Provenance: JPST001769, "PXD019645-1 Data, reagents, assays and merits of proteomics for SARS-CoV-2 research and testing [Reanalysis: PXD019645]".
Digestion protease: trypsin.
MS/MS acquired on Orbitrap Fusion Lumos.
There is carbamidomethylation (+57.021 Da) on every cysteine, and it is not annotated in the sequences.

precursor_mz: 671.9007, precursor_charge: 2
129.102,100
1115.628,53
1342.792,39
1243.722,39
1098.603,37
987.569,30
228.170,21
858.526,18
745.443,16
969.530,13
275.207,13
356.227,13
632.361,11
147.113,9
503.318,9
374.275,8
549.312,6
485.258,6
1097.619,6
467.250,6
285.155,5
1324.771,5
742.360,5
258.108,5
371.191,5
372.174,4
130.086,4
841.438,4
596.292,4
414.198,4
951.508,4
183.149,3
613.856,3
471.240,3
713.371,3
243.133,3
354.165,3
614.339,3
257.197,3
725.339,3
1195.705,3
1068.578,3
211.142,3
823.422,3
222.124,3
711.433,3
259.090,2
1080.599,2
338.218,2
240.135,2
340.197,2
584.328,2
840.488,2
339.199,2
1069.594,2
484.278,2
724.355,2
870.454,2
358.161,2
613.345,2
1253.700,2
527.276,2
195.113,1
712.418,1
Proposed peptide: VKQELLEEVKK
Certainty: 0.99
Mods: none; Molecular formula: C60H107N15O19; Bond coverage: 10 of 10; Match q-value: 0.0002
Peak annotations: 129.10 -> y1-H2O, 1115.63 -> y9, 1342.79 -> precursor, 1243.72 -> y10, 1098.60 -> y9-NH3, 987.57 -> y8, 228.17 -> b2, 858.53 -> y7, 745.44 -> y6, 969.53 -> b8, 275.21 -> y2, 356.23 -> b3, 632.36 -> y5, 147.11 -> y1, 503.32 -> y4, 374.28 -> y3, 549.31 -> y9-H2O++, 485.26 -> internal-ELLE, 1097.62 -> y9-H2O, 258.11 -> internal-QE, 371.19 -> internal-QEL, 372.17 -> internal-LEE, 130.09 -> y1-NH3, 951.51 -> b8-H2O, 613.86 -> y10-NH3++, 471.24 -> internal-LEEV, 243.13 -> internal-EL, 354.17 -> internal-LEE-H2O, 257.20 -> y2-H2O, 211.14 -> b2-NH3, 711.43 -> b6, 259.09 -> internal-EE, 338.22 -> b3-H2O, 840.49 -> b7, 339.20 -> b3-NH3, 484.28 -> internal-QELL, 358.16 -> internal-EEV